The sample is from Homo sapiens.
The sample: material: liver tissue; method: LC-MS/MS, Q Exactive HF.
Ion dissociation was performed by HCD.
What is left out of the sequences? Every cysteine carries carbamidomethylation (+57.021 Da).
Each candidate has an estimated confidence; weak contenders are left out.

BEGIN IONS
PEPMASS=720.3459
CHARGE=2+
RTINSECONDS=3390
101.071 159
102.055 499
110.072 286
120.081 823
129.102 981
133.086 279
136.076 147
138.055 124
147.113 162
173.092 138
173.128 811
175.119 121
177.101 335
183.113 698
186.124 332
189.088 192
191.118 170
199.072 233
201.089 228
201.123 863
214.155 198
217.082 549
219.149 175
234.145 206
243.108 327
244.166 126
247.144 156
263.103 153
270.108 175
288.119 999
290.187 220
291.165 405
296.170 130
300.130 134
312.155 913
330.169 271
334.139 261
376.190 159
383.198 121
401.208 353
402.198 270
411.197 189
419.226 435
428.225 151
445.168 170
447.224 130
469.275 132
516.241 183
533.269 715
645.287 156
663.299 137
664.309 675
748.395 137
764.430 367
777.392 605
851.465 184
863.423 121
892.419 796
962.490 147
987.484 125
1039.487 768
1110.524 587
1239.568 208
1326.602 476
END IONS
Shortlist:
1) ISEAFDLMNQGKS, confident, 99%
Modifications: none | Molecular formula: C61H98N16O22S | Theoretical neutral mass: 1438.6762 Da | Intensity explained: 74% | Backbone bonds with an ion: 11 of 12 | Source protein: All-trans-retinol dehydrogenase [NAD(+)] ADH4 (ADH4, P08319) | Residues whose order the peaks leave open: K12-S13
Matched peaks:
| m/z | ion |
|---|---|
| 288.119 | int(SEA) |
| 312.155 | b3-H2O |
| 201.123 | b2 |
| 120.081 | immonium F |
| 173.128 | a2 |
| 892.419 | y8 |
| 1039.487 | y9 |
| 533.269 | y5 |
| 183.113 | b2-H2O |
| 664.309 | y6 |
| 777.392 | y7 |
| 1110.524 | y10 |
| 217.082 | int(SE) |
| 102.055 | immonium E |
| 1326.602 | y12 |
| 419.226 | y4 |
| 291.165 | y3 |
| 186.124 | int(GK) |
| 243.108 | int(NQ) |
| 330.169 | b3 |
| 402.198 | y4-NH3 |
| 334.139 | int(AFD) |
| 199.072 | int(SE-H2O) |
| 201.089 | int(EA) |
| 1239.568 | y11 |
| 234.145 | y2 |
| 189.088 | int(SE-CO) |
| 516.241 | y5-NH3 |
| 270.108 | int(SEA-H2O) |
| 376.190 | int(FDL) |
| 101.071 | immonium Q |
| 645.287 | b6-H2O |
| 263.103 | int(FD) |
| 428.225 | int(NQGK) |
| 173.092 | int(EA-CO) |
| 663.299 | b6 |
| 300.130 | int(NQG) |
| 447.224 | int(AFDL) |